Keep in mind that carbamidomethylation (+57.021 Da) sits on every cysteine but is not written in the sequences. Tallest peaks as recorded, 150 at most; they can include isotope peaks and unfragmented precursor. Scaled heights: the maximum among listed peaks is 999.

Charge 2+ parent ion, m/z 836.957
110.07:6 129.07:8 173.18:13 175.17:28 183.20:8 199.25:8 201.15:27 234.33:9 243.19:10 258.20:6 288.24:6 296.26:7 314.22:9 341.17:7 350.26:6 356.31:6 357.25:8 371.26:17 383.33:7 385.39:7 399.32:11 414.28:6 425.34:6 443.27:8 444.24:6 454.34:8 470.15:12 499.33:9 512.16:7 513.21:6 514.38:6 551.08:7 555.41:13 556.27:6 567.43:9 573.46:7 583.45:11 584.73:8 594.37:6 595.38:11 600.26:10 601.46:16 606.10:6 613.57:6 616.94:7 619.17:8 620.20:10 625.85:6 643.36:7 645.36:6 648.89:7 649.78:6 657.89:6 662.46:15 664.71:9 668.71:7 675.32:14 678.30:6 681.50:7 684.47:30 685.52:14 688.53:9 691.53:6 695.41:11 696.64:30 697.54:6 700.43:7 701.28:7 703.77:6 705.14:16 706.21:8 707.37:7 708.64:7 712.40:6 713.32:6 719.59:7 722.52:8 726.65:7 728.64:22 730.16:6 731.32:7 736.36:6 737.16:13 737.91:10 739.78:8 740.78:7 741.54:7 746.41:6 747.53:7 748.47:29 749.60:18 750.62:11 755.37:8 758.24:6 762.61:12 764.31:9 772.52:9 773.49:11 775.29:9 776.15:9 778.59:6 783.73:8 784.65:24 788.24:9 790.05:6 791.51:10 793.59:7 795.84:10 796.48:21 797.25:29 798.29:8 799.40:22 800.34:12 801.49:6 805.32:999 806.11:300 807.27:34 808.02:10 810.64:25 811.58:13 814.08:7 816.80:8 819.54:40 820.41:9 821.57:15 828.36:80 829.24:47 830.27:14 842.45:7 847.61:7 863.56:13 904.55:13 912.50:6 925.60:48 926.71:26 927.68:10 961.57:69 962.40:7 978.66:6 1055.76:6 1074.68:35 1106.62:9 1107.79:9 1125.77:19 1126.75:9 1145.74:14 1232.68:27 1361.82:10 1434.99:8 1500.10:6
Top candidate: SLPIRKDDEVM(ox)VVR (prob. 90%)
Modifications: oxidation on M11; Elemental formula: C71H125N21O23S; Theoretical neutral mass: 1671.8978 Da; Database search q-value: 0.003; Source protein: Ribosomal protein RPL26 (RPL26, A0A125YI80); Protein positions: 46-59; Organism: Toxoplasma gondii; Neutral mass: 1671.899 Da; Residues whose order the peaks leave open: S1-L2, P3-D7, E9-V13
Explained peaks: 175.17 y1 +R, 748.47 y6, 201.15 b2 +SL, 810.64 b7, 925.60 b8 +D, 961.57 y8-NH3, 784.65 y13-H2O²⁺, 749.60 y6 iso1, 811.58 b7 iso1, 926.71 b8 iso1, 962.40 y8-NH3 iso1

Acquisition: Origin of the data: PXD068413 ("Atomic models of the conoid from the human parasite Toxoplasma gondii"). Sample source (organism): Toxoplasma gondii. Protein cleavage by trypsin. The spectra were recorded on Orbitrap Eclipse. Fragment masses are of low resolution, good to about 0.5 m/z.